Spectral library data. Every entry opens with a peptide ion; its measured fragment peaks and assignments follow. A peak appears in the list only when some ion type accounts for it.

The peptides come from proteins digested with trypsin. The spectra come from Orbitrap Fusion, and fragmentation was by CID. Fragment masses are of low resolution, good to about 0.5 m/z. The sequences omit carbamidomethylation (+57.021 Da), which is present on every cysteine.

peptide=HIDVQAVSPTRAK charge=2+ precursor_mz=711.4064
```
mz 1172.8 intensity 869 "y11 iso1"
mz 1171.7 intensity 990 "y11"
mz 1056.7 intensity 411 "y10"
mz 957.5 intensity 121 "y9"
mz 829.5 intensity 320 "y8"
mz 758.5 intensity 316 "y7"
mz 746.4 intensity 128 "b7-NH3"
mz 702.3 intensity 1000 "parent-H2O^2"
mz 664.3 intensity 136 "b6"
mz 659.3 intensity 713 "y6"
mz 593.4 intensity 173 "b5"
mz 528.8 intensity 124 "y10^2"
mz 465.3 intensity 141 "b4"
mz 366.2 intensity 351 "b3"
mz 251.2 intensity 303 "b2"
```
Reliability: firm

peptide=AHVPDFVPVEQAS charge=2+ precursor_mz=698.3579
```
mz 1092.6 intensity 34 "b10 iso1"
mz 1091.5 intensity 43 "b10"
mz 1088.5 intensity 26 "y10"
mz 962.6 intensity 78 "b9"
mz 767.4 intensity 346 "b7 iso1"
mz 766.4 intensity 896 "b7"
mz 729.4 intensity 61 "y7"
mz 689.3 intensity 135 "parent-H2O^2"
mz 668.3 intensity 31 "b6 iso1"
mz 667.3 intensity 71 "b6"
mz 646.0 intensity 586 "b12^2"
mz 631.3 intensity 187 "y6 iso1"
mz 630.3 intensity 1000 "y6"
mz 612.3 intensity 71 "y6-H2O"
mz 610.5 intensity 163 "b11^2"
mz 308.2 intensity 46 "b3"
```
Reliability: firm

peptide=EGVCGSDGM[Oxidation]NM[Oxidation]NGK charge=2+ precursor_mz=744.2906
```
mz 1202.4 intensity 443 "y11"
mz 1042.3 intensity 480 "y10"
mz 783.3 intensity 615 "y7"
mz 736.2 intensity 1000 "parent-NH3^2"
mz 735.1 intensity 801 "parent-H2O^2"
mz 465.3 intensity 311 "y4"
mz 446.0 intensity 626 "b4"
```
Reliability: firm